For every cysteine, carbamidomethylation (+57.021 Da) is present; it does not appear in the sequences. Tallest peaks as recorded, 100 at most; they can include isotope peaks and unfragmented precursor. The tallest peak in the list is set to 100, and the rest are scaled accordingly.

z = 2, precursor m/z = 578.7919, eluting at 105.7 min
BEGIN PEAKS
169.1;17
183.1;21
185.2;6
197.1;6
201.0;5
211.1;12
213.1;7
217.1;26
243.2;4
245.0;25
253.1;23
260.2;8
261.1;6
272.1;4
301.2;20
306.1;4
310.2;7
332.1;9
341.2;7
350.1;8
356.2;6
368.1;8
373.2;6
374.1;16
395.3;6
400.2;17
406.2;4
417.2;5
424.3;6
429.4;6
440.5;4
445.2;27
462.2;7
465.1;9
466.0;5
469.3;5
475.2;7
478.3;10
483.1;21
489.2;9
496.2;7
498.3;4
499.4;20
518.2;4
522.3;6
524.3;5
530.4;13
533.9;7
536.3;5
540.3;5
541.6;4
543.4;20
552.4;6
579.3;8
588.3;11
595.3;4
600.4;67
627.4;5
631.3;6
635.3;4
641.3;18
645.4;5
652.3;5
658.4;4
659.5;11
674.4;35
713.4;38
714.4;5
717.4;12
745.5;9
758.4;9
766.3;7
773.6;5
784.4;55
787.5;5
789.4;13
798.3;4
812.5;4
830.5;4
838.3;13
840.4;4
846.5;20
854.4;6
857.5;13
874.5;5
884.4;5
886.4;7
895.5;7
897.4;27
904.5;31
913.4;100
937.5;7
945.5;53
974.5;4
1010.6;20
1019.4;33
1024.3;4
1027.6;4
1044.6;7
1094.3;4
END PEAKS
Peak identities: 260.2 y2, 373.2 y3, 674.4 y6, 789.4 y7, 395.3 y7 2+, 904.5 y8, 1019.4 y9, 253.1 b2, 368.1 b3, 483.1 b4, 784.4 b7, 897.4 b8, 1010.6 b9, 243.2 y2-NH3, 543.4 y5-H2O, 886.4 y8-H2O, 350.1 b3-H2O, 465.1 b4-H2O, 635.3 b6-H2O, 766.3 b7-H2O
Putative peptide: HDDDIGMLLK
Probability correct: 99%
PTMs: none | Share of listed intensity explained: 28% | Cleavages seen: 7 of 9 | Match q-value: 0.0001 | Neutral mass: 1155.569 Da | Residues the ladder does not order: I5-M7

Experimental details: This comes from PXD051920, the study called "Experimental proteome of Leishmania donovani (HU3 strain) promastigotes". Taxon: Leishmania donovani. Deep proteome profiling of Leishmania donovani HU3 promastigotes used for proteogenomic re-annotation of the genome, including new protein-coding genes, N-terminal extensions and post-translational modifications. A single cultured sample was digested by different procedures (S-Trap or in-gel, trypsin or chymotrypsin) and analysed by LC-MS/MS; there are no experimental groups. Recorded for this sample: strain: HU3; material: promastigote cells; time: mid-logarithmic growth phase; medium: RPMI with 10% fetal bovine serum and hemin. Protease: trypsin. MS used: LTQ Orbitrap Velos. Fragment m/z values are accurate only to about 0.5.